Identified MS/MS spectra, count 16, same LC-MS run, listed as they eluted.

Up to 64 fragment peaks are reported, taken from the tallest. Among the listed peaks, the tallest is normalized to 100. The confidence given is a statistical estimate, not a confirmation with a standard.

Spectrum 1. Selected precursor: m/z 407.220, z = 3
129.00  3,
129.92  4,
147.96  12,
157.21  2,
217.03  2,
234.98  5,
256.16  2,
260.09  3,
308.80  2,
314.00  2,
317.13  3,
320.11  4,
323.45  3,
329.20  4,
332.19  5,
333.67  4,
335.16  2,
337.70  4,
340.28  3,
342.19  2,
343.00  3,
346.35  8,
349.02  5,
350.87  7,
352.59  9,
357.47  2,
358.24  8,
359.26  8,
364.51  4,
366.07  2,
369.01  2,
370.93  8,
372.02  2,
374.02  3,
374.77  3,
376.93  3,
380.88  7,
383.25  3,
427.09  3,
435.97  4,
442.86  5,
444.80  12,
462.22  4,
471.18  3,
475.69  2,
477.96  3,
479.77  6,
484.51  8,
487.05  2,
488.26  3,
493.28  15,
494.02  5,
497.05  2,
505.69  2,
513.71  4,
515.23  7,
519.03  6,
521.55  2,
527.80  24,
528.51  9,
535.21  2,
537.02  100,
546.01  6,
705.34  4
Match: RVMKGKTSPSE
Confidence in the match: 99%
Peak labels: y1 at 147.96, y2 at 234.98, y3 at 332.19, y7 at 705.34, b2 at 256.16, b4 at 515.23, b8++ at 444.80, b9++ at 493.28, b10++ at 537.02, b10-H2O++ at 527.80

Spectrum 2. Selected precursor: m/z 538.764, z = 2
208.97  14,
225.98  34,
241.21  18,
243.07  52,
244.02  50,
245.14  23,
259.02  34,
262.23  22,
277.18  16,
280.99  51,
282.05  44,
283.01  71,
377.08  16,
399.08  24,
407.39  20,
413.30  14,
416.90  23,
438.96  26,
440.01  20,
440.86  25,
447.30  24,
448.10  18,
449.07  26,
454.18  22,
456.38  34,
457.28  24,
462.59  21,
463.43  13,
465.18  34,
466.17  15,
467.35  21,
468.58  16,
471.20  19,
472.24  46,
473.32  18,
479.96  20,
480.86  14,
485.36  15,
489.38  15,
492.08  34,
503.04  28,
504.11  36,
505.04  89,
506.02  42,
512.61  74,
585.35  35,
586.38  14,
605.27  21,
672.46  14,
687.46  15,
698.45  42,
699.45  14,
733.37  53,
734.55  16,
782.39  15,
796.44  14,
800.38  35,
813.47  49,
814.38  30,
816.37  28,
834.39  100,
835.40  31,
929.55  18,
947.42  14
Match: NQTKISQEE
Confidence in the match: 99%
Peak labels: y2 at 277.18, y4 at 492.08, y5 at 605.27, y6 at 733.37, y7 at 834.39, b2 at 243.07, b4 at 472.24, b5 at 585.35, b6 at 672.46, b7 at 800.38, b8 at 929.55, b8++ at 465.18, y7-H2O at 816.37, b4-H2O at 454.18, b7-H2O at 782.39, b4 iso1 at 473.32, b5 iso1 at 586.38, y6 iso1 at 734.55, y7 iso1 at 835.40

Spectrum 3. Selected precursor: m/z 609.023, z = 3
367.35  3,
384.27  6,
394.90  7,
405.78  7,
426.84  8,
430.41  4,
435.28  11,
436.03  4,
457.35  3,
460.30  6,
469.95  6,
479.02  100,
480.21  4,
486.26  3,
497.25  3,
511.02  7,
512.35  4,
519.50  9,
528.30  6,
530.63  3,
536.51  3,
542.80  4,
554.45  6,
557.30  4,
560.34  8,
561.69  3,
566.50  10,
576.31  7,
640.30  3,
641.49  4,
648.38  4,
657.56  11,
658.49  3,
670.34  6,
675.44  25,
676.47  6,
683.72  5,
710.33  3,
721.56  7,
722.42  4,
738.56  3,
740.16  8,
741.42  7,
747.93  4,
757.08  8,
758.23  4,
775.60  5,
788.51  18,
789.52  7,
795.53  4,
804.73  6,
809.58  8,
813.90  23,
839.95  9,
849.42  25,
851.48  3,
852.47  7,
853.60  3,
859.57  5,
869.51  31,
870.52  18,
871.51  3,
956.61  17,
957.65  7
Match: KALAKAGNDPAISKKLAE
Confidence in the match: 99%
Peak labels: y4 at 460.30, y6 at 675.44, y7 at 788.51, y8 at 859.57, y9 at 956.61, y9++ at 479.02, y13++ at 657.56, y15++ at 757.08, y16++ at 813.90, y17++ at 849.42, b4 at 384.27, b5 at 512.35, b7 at 640.30, b9 at 869.51, b9++ at 435.28, b11++ at 519.50, y17+++ or b6-NH3 at 566.50, b17++ or y17-H2O++ at 839.95, y6 iso1 at 676.47, y7 iso1 at 789.52, b9 iso1 at 870.52, y9 iso1 at 957.65

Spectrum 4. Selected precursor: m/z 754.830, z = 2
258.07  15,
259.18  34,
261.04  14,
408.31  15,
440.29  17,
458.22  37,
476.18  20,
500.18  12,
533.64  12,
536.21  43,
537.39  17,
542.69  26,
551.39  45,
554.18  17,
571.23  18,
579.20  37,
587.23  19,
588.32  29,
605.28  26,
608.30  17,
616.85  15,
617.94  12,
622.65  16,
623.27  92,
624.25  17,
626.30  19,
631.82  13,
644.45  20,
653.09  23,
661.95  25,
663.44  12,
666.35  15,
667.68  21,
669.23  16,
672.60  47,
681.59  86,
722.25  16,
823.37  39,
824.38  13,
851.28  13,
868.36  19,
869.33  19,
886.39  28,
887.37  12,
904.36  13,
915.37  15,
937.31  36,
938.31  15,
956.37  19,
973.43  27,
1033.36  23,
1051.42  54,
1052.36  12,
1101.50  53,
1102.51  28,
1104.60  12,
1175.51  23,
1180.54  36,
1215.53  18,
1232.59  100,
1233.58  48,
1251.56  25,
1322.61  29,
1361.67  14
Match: SVAAENNAESKMEE
Confidence in the match: 99%
Peak labels: y4 at 536.21, y5 at 623.27, y7 at 823.37, y8 at 937.31, y9 at 1051.42, y10 at 1180.54, y11 at 1251.56, y11++ at 626.30, y12 at 1322.61, y12++ at 661.95, b3 at 258.07, b5 at 458.22, b9 at 886.39, b10 at 973.43, b11 at 1101.50, b11++ at 551.39, b12 at 1232.59, b13 at 1361.67, b13++ at 681.59, y5-H2O at 605.28, b5-H2O at 440.29, b6-H2O at 554.18, b7-NH3 at 669.23, b9-H2O at 868.36, b9-NH3 at 869.33, b10-NH3 at 956.37, b12-NH3 at 1215.53, y4 iso1 at 537.39, y5 iso1 at 624.25, y7 iso1 at 824.38, b9 iso1 at 887.37, y8 iso1 at 938.31, y9 iso1 at 1052.36, b11 iso1 at 1102.51, b12 iso1 at 1233.58

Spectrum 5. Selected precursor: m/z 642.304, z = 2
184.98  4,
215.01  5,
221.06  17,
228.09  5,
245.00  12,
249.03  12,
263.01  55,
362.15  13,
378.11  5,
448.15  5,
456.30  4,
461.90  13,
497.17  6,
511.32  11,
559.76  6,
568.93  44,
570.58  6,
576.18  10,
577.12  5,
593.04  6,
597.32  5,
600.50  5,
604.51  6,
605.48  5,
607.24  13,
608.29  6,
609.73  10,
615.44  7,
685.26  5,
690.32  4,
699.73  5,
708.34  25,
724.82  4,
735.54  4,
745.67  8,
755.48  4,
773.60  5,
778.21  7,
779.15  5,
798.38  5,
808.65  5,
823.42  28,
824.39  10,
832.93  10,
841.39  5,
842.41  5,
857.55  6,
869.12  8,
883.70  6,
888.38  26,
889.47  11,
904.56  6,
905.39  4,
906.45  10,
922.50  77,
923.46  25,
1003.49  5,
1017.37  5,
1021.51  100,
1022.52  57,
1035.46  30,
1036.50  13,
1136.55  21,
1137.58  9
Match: TFEKTTDVVDE
Confidence in the match: 99%
Peak labels: y2 at 263.01, y3 at 362.15, y5 at 576.18, y8 at 906.45, y9 at 1035.46, b2 at 249.03, b3 at 378.11, b5 at 607.24, b6 at 708.34, b7 at 823.42, b8 at 922.50, b8++ at 461.90, b9 at 1021.51, b9++ at 511.32, b10 at 1136.55, b10++ at 568.93, y2-H2O at 245.00, y8-H2O at 888.38, y9-H2O at 1017.37, b6-H2O at 690.32, b8-H2O at 904.56, b9-H2O at 1003.49, a2 at 221.06, y5 iso1 at 577.12, b5 iso1 at 608.29, b7 iso1 at 824.39, y8-H2O iso1 at 889.47, b8 iso1 at 923.46, b9 iso1 at 1022.52, y9 iso1 at 1036.50, b10 iso1 at 1137.58

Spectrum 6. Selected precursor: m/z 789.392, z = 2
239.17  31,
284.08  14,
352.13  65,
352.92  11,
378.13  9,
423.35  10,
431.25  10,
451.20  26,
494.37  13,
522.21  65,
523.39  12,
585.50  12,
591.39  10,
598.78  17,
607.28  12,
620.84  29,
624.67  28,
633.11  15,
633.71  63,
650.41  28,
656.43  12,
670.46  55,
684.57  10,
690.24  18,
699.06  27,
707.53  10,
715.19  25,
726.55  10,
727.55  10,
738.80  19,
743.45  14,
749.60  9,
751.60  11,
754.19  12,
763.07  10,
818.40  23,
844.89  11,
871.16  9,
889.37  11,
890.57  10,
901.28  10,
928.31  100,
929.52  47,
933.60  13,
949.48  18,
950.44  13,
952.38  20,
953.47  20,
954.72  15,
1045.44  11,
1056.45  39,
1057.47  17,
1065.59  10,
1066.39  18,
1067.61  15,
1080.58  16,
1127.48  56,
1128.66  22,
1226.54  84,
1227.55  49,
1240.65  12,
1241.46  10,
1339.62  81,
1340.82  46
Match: THIVAKPGEFC(cam)VGY
Confidence in the match: 99%
Peak labels: y8 at 928.31, y9 at 1056.45, y10 at 1127.48, y11 at 1226.54, y12 at 1339.62, y13++ at 738.80, b3 at 352.13, b4 at 451.20, b5 at 522.21, b6 at 650.41, b9 at 933.60, b10 at 1080.58, b11 at 1240.65, y2 or b2 at 239.17, y12++ or b12++ at 670.46, b5 iso1 at 523.39, y9 iso1 at 1057.47, y10 iso1 at 1128.66, y11 iso1 at 1227.55, b11 iso1 at 1241.46, y12 iso1 at 1340.82

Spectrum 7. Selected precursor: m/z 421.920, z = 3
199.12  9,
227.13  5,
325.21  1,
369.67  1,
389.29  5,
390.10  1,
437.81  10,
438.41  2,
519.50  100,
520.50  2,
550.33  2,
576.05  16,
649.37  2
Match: LLYPKVFVRE
Confidence in the match: 99%
Peak labels: y5 at 649.37, y6++ at 389.29, y7++ at 437.81, y8++ at 519.50, y9++ at 576.05, b2 at 227.13, a2 at 199.12

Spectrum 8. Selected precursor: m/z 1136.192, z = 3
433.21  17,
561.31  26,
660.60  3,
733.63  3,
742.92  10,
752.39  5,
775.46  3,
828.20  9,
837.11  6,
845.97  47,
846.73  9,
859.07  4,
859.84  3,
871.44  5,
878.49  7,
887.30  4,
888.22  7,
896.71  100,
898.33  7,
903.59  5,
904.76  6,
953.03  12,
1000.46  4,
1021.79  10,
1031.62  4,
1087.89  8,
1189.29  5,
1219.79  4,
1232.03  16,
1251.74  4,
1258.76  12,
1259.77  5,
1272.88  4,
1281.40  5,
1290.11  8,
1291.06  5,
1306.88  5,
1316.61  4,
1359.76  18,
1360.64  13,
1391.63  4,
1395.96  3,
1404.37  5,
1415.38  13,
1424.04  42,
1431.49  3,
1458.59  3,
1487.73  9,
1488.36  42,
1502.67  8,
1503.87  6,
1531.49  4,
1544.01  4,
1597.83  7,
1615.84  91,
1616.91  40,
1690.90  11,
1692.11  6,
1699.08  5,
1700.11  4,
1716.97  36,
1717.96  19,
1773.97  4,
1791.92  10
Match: (ac)-SESPSANISDADKSAITPTTGDTSQQDVKPSTE
Confidence in the match: 90%
Peak labels: y4 at 433.21, y5 at 561.31, y7 at 775.46, y8 at 903.59, y9 at 1031.62, y13 at 1391.63, y16 at 1690.90, y16++ at 845.97, y17 at 1791.92, y17++ at 896.71, y18++ at 953.03, y23++ at 1189.29, y25++ at 1290.11, y30++ at 1531.49, b15 at 1502.67, b16 at 1615.84, b17 at 1716.97, b17++ at 859.07, b28++ at 1424.04, b29++ at 1487.73, y16-H2O++ at 837.11, y17-H2O at 1773.97, b15-H2O++ at 742.92, b16-H2O at 1597.83, b15 iso1 at 1503.87, b16 iso1 at 1616.91, b17 iso1 at 1717.96

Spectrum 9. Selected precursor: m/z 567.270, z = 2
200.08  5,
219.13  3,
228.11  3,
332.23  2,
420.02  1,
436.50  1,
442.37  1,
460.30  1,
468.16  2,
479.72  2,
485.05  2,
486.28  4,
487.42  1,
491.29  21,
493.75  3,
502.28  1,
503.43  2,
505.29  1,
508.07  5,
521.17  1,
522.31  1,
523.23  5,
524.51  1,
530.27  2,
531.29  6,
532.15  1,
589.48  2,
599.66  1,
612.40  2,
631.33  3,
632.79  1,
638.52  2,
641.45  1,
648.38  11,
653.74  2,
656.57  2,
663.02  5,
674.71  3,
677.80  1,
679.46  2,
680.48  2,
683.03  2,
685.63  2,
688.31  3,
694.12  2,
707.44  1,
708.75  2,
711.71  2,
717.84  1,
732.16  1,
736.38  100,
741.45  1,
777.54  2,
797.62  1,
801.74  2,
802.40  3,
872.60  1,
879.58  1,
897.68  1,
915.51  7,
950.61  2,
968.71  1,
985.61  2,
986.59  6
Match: GLADESTGALAE
Confidence in the match: 90%
Peak labels: y2 at 219.13, y3 at 332.23, y7 at 648.38, b5 at 486.28, b9 at 802.40, b10 at 915.51, b11 at 986.59, b5 iso1 at 487.42

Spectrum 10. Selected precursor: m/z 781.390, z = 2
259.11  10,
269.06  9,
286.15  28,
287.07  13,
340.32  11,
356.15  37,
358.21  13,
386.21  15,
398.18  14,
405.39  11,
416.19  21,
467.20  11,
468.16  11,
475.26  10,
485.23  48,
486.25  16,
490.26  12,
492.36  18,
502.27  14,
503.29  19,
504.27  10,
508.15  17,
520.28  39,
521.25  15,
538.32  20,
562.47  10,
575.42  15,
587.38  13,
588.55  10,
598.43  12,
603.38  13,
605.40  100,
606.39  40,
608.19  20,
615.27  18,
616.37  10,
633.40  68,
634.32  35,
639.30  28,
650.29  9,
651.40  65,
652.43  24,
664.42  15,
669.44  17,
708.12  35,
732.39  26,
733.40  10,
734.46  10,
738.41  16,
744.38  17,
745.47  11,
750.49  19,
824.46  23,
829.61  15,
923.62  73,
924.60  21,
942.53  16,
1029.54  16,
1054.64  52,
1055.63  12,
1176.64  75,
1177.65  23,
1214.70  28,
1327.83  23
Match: TANVPNKVVMC(cam)LSE
Confidence in the match: 99%
Peak labels: y4 at 508.15, y5 at 639.30, y6 at 738.41, y10 at 1176.64, b4 at 386.21, b8 at 824.46, b9 at 923.62, b10 at 1054.64, b11 at 1214.70, b12 at 1327.83, b13++ at 708.12, y4-H2O at 490.26, a3 at 259.11, a4 at 358.21, b9 iso1 at 924.60, b10 iso1 at 1055.63, y10 iso1 at 1177.65

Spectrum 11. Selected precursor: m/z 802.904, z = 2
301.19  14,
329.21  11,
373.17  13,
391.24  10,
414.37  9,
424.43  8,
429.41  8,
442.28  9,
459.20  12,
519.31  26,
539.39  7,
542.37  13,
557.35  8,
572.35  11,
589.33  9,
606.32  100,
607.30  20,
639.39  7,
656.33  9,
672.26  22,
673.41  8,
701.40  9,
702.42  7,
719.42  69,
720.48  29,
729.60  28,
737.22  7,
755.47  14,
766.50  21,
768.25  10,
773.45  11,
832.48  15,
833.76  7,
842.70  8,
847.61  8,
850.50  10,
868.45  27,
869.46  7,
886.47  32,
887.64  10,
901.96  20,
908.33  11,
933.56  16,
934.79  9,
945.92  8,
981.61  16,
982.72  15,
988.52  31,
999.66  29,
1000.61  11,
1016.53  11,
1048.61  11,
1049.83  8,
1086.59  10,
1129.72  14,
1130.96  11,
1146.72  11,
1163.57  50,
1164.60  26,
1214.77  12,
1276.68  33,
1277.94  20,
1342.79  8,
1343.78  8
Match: TGGIIDDTIISKQDE
Confidence in the match: 99%
Peak labels: y3 at 391.24, y4 at 519.31, y5 at 606.32, y6 at 719.42, y7 at 832.48, y8 at 933.56, y9 at 1048.61, y10 at 1163.57, y11 at 1276.68, b4 at 329.21, b5 at 442.28, b6 at 557.35, b8 at 773.45, b9 at 886.47, b10 at 999.66, b11 at 1086.59, b12 at 1214.77, b13 at 1342.79, b14++ at 729.60, y3-H2O at 373.17, y5-NH3 at 589.33, y6-H2O at 701.40, b5-H2O at 424.43, b6-H2O at 539.39, b8-H2O at 755.47, b9-H2O at 868.45, b10-H2O at 981.61, a4 at 301.19, a5 at 414.37, y5 iso1 at 607.30, y6 iso1 at 720.48, b9-H2O iso1 at 869.46, b9 iso1 at 887.64, b10 iso1 at 1000.61, y10 iso1 at 1164.60, b13 iso1 at 1343.78

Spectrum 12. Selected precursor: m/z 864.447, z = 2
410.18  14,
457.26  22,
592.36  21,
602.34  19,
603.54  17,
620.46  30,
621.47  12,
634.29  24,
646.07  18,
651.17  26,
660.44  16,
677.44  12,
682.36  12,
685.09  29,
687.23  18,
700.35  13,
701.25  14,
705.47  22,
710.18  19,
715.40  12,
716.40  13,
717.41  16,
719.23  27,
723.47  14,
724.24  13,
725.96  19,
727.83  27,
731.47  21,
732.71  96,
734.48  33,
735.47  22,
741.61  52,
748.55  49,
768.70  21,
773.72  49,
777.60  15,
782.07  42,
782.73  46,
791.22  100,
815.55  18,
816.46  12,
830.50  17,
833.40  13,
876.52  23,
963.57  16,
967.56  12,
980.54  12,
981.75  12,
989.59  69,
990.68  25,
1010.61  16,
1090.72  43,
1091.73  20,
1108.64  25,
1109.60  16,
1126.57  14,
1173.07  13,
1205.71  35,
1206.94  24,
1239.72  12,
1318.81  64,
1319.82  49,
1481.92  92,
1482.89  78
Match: NKLTYQQLTDLYVE
Confidence in the match: 99%
Peak labels: y3 at 410.18, y8 at 980.54, y9 at 1108.64, b4 at 457.26, b5 at 620.46, b6 at 748.55, b7 at 876.52, b8 at 989.59, b9 at 1090.72, b10 at 1205.71, b11 at 1318.81, b12 at 1481.92, b12++ at 741.61, b13++ at 791.22, y8-NH3 at 963.57, b5-H2O at 602.34, b6-NH3 at 731.47, a5 at 592.36, b5 iso1 at 621.47, b8 iso1 at 990.68, b9 iso1 at 1091.73, y9 iso1 at 1109.60, b11 iso1 at 1319.82, b12 iso1 at 1482.89

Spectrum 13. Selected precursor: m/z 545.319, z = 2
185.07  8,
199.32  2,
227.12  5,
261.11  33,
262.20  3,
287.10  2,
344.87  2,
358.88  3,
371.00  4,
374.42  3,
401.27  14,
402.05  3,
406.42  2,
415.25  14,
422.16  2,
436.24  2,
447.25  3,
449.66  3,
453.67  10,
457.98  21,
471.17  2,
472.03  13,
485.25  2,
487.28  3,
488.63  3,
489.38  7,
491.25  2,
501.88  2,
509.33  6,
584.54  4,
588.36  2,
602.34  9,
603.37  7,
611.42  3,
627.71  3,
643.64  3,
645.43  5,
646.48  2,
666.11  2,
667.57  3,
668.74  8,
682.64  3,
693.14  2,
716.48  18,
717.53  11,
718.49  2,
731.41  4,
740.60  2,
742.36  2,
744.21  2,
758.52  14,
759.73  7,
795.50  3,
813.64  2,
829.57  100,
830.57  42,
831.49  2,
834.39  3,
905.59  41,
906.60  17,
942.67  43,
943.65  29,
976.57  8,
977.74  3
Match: IAFDRLLIE
Confidence in the match: 99%
Peak labels: y2 at 261.11, y3 at 374.42, y4 at 487.28, y6 at 758.52, y7 at 905.59, y7++ at 453.67, y8 at 976.57, b2 at 185.07, b4 at 447.25, b5 at 603.37, b6 at 716.48, b7 at 829.57, b7++ at 415.25, b8 at 942.67, b8++ at 472.03, b7 iso1 at 830.57, y7 iso1 at 906.60, b8 iso1 at 943.65, y8 iso1 at 977.74

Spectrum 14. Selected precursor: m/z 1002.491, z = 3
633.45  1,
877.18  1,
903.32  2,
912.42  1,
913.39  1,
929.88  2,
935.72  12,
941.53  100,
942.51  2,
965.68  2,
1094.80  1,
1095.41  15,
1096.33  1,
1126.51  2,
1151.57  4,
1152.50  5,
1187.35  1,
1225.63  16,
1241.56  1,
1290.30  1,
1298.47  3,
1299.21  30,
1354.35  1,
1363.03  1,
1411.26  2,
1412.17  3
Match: LAPQFFLPLLITHGTDDNVTC(cam)SDSSKE
Confidence in the match: 90%
Peak labels: y20++ at 1095.41, y21++ at 1151.57, y23++ at 1298.47, y25+++ at 941.53

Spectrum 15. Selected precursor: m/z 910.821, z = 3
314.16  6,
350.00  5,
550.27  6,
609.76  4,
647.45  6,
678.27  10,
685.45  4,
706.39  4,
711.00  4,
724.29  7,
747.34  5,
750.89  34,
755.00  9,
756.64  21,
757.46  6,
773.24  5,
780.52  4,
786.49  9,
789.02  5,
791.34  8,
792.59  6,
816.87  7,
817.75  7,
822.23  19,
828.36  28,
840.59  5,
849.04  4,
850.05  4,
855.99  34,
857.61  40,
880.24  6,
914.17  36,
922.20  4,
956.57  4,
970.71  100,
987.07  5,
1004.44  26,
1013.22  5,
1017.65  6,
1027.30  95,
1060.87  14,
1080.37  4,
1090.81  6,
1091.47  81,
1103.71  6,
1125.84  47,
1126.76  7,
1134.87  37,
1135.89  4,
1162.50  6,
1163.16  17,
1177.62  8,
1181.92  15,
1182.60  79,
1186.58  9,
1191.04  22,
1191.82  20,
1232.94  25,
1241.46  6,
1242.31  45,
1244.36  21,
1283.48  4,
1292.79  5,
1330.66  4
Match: SGVYGFLPHLDSRAAAALLLQSITTE
Confidence in the match: 99%
Peak labels: y5 at 550.27, y6 at 678.27, y7 at 791.34, y9 at 1017.65, y19++ at 1004.44, y20++ at 1060.87, y21+++ at 756.64, y23++ at 1244.36, b7 at 724.29, b11 at 1186.58, b14++ at 750.89, b15++ at 786.49, b17++ at 857.61, b18++ at 914.17, b19++ at 970.71, b20++ at 1027.30, b21++ at 1091.47, b22++ at 1134.87, b23++ at 1191.04, b24+++ at 828.36, b24-H2O++ at 1232.94

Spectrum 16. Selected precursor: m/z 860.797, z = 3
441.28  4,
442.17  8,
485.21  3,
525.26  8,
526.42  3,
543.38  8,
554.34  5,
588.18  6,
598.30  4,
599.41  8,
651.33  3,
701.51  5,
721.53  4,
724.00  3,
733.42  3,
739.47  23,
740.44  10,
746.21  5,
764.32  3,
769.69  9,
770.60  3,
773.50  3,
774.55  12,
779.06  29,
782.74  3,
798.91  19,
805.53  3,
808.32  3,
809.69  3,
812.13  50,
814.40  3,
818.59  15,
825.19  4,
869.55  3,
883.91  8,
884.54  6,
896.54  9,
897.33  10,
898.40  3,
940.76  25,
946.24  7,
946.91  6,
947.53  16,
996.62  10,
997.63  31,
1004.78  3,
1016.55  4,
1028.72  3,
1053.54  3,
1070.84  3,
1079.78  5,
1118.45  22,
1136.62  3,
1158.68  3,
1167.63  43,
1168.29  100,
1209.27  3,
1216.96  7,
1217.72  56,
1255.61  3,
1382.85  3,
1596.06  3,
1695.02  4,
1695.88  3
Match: VASAITPVPGSVGPMTVAMLLQNVVE
Confidence in the match: 90%
Peak labels: y5 at 588.18, y6 at 701.51, y7 at 814.40, y9 at 1016.55, b6 at 543.38, b8 at 739.47, b12 at 1079.78, b13 at 1136.62, b16++ at 733.42, b19++ at 883.91, b20++ at 940.76, b23++ at 1118.45, b24++ at 1167.63, b6-H2O at 525.26, b8-H2O at 721.53, b24-H2O++ at 1158.68, b18++ or b9-H2O at 818.59, b6-H2O iso1 at 526.42, b8 iso1 at 740.44

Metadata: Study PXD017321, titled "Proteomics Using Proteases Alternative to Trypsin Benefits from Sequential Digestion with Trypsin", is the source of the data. Origin (species): Schizosaccharomyces pombe OY26. Cells lysed in RIPA with protease inhibitors, short in-gel run on 4-12% Bis-Tris gel, reduction/alkylation, in-gel digestion (AspN or GluC, 16 h), C18 StageTip desalting; nanoLC C18 110 min gradient, Orbitrap Elite, top-20 CID in ion trap. Sample details: strain: oy26; material: whole cell lysate; extract: in-gel digest with GluC. Digested with Glu-C. The measurements used LTQ Orbitrap Elite as the mass spectrometer and CID for fragmentation. Fragment masses are of low resolution, good to about 0.5 m/z.